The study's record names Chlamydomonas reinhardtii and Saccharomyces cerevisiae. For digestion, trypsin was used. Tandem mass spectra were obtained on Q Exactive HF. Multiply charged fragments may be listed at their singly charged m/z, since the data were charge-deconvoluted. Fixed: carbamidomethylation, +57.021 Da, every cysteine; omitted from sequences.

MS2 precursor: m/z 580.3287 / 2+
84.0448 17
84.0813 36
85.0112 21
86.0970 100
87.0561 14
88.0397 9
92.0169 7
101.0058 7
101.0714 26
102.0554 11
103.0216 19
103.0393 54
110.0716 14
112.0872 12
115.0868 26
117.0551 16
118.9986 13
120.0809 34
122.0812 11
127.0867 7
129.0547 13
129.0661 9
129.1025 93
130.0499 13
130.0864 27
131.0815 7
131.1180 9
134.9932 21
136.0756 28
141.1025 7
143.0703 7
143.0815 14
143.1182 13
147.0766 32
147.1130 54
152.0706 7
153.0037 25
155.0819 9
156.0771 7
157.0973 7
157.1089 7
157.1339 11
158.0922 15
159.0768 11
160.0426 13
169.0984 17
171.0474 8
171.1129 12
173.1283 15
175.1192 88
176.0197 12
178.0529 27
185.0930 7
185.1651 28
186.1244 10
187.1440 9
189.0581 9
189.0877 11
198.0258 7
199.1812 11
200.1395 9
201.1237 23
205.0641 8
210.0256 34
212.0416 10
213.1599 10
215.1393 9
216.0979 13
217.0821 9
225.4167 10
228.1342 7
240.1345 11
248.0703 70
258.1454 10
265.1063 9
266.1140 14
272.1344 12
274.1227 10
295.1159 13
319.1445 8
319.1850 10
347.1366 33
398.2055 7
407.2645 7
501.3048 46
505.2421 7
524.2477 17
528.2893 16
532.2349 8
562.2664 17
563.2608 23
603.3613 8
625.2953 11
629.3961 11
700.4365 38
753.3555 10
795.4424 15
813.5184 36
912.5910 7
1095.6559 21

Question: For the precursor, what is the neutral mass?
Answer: 1158.643 Da, where the mass equals 2 times (m/z − 1.00728).

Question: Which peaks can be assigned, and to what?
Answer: imm(L/I) 86.10; y1-18 129.10; b2 248.07; y1 147.11; y5 501.30; y7 700.44; imm(K-17) 84.08; y8 813.52; b3 347.14; y1-17 130.09; y6 629.40; int GTV-18 240.13; int GTV 258.15; a3 319.14; y9 912.59; y8^2 407.26

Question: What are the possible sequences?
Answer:
1) (carb)-GM(ox)VLAKPGTVK - fairly high, 85%

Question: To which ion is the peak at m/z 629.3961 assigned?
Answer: The signal at m/z 629.3961 is annotated y6: the last 6 residues (KPGTVK), charge 1+.

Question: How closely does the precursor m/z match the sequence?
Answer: The m/z calculates to 580.3288, so the error is -0.2 ppm.